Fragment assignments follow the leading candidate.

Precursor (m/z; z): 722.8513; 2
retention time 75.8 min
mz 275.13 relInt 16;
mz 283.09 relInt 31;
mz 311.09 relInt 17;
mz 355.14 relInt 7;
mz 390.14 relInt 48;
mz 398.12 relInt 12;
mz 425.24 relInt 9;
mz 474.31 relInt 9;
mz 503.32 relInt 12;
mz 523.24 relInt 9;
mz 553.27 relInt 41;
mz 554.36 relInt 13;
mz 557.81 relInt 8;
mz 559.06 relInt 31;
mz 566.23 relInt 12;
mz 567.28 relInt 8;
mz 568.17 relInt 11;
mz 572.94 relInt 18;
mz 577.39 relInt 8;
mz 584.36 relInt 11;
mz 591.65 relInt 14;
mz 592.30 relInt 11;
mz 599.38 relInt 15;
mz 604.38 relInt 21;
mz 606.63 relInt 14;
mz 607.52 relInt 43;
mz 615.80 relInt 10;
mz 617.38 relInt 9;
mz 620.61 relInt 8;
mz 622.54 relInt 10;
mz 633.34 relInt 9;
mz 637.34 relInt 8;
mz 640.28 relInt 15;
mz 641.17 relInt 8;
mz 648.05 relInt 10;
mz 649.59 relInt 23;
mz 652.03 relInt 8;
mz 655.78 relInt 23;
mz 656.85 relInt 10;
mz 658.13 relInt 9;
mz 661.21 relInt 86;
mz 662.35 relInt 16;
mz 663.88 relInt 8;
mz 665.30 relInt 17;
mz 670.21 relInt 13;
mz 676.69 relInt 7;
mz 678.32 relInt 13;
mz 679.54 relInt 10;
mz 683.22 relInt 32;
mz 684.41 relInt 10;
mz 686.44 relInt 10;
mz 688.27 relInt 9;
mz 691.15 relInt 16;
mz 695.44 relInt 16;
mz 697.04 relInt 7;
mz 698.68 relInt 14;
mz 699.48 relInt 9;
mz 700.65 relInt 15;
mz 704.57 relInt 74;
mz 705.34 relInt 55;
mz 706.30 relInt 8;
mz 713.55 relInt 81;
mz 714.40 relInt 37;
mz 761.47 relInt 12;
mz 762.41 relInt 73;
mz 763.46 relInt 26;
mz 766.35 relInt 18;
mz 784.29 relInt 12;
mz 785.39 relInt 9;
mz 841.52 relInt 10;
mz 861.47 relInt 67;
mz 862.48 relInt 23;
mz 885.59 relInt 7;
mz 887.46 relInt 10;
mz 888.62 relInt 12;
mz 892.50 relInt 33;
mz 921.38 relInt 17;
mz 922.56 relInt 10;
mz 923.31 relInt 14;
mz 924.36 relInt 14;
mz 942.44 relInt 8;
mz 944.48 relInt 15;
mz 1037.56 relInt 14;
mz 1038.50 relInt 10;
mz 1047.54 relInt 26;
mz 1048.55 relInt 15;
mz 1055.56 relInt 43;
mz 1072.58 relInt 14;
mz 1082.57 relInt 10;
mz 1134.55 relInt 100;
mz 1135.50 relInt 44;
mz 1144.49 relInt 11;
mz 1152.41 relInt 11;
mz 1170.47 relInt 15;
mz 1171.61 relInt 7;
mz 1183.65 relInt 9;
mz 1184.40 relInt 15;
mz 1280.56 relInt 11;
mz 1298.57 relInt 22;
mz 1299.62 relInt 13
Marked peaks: 275.13 [y2 +QK]; 390.14 [y3 +D]; 503.32 [y4 +I]; 604.38 [y5 +T]; 661.21 [y6 +G]; 762.41 [y7 +T]; 861.47 [y8 +V]; 1047.54 [y10 +GE]; 1134.55 [y11 +S]; 311.09 [b2 +FY]; 398.12 [b3 +S]; 584.36 [b5 +GE]; 683.22 [b6 +V]; 784.29 [b7 +T]; 942.44 [b9 +GT]; 1055.56 [b10 +I]; 1170.47 [b11 +D]; 1298.57 [b12 +Q]; 566.23 [b5-18]; 665.30 [b6-18]; 766.35 [b7-18]; 1037.56 [b10-18]; 283.09 [a2]; 1280.56 [b12-18 or y12-17]; 713.55 [p-18(2+)]; 662.35 [y6 M+1]; 684.41 [b6 M+1]; 763.46 [y7 M+1]; 862.48 [y8 M+1]; 1038.50 [b10-18 M+1]; 1048.55 [y10 M+1]; 1135.50 [y11 M+1]; 1171.61 [b11 M+1]; 1299.62 [b12 M+1]
Sequences that fit:
1. FYSGEVTGTIDQK | very strong
Modified residues: none
Molecular formula: C64H97N15O23
Cleavages seen: 10 of 12
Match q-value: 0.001

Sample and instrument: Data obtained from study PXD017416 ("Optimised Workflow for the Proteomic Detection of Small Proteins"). The proteins had been digested by trypsin. Fragmented using CID. Fragment m/z values are accurate only to about 0.5.